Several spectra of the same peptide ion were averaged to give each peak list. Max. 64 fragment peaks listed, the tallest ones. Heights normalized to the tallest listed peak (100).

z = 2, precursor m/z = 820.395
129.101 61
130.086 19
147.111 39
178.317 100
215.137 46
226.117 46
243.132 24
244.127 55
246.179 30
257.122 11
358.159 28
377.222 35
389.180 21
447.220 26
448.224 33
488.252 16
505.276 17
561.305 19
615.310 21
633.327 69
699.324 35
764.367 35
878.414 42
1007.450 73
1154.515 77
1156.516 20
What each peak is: 147.11 = y1+ +K | 246.18 = y2+ +V | 377.22 = y3+ +M | 505.28 = y4+ +Q | 764.37 = y7+ +MGA | 878.41 = y8+ +N | 1154.52 = y10+ +FE | 699.32 = y12++ +DK | 243.13 = b2+ +LE | 358.16 = b3+ +D | 633.33 = b5+ +KF | 1007.45 = b8+ +ENM | 129.10 = y1-H2O+ | 130.09 = y1-NH3+ | 488.25 = y4-NH3+ | 615.31 = b5-H2O+ | 215.14 = a2+ | 244.13 = internal-DK | 257.12 = internal-GAQ
Best match: LEDKFENMGAQMVK [99%]
Modifications: none | Elemental formula: C70H114N18O23S2 | Intensity explained: 73% | Protein's organism: Escherichia coli | Stretches of unproven order: L1-E2, G9-A10

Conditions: The origin of the sample is Escherichia coli. Fragmentation: HCD.